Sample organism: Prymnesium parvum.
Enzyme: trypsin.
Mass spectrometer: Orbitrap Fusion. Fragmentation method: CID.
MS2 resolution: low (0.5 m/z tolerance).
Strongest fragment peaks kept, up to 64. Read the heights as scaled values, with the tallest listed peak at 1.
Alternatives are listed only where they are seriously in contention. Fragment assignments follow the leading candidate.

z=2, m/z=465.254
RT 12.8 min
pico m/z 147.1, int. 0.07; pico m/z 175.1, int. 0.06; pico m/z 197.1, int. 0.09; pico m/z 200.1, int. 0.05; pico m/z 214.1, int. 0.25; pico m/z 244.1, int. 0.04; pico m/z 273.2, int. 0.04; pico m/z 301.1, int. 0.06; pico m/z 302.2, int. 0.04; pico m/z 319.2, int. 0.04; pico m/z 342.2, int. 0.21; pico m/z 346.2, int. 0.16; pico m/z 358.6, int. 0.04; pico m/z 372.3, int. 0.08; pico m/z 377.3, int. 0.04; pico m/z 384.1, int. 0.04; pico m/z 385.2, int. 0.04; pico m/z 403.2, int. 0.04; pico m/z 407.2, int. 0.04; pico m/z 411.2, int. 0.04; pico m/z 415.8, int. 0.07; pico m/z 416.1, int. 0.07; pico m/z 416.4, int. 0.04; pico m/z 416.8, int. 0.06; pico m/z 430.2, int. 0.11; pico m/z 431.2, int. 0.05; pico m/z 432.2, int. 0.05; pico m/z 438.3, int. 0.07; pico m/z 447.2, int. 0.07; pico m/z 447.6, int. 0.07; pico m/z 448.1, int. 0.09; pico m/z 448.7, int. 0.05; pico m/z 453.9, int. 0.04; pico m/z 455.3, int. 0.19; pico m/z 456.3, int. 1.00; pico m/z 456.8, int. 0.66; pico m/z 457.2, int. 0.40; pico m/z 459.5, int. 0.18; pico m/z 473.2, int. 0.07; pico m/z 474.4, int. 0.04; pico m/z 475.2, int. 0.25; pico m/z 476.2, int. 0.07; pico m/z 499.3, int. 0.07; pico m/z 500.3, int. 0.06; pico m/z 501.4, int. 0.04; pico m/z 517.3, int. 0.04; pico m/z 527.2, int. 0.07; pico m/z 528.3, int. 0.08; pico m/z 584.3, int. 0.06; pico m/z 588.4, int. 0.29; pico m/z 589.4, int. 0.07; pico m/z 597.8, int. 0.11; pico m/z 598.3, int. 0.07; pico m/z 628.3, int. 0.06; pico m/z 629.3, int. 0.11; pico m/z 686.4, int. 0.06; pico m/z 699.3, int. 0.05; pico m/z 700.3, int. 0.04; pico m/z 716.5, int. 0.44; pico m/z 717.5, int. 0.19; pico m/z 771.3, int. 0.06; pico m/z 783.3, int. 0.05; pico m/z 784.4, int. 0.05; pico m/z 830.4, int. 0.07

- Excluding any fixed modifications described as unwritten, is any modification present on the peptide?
  No.

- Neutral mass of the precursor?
  That works out to 928.493 Da: (m/z − 1.00728) × 2.

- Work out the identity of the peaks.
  {"y1 +K": 147.1, "y3 +AQ": 346.2, "y4 +E": 475.2, "y5 +I": 588.4, "y6 +Q": 716.5, "y7 +N": 830.4, "b2 +VN": 214.1, "b3 +Q": 342.2, "b4 +I": 455.3, "b5 +E": 584.3, "b2-NH3": 197.1, "b4-NH3": 438.3, "prec-H2O++": 456.3, "y4 isotope": 476.2, "y5 isotope": 589.4, "y6 isotope": 717.5}

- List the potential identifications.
  VNQIEAQK (confident)

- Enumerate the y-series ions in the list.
  y1, y3, y4, y5, y6 and y7.

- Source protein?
  Cilia- and flagella-associated protein 53 (AB1Y20_009099, A0AB34JZE6), residues 403 to 410.

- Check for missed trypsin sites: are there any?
  Zero.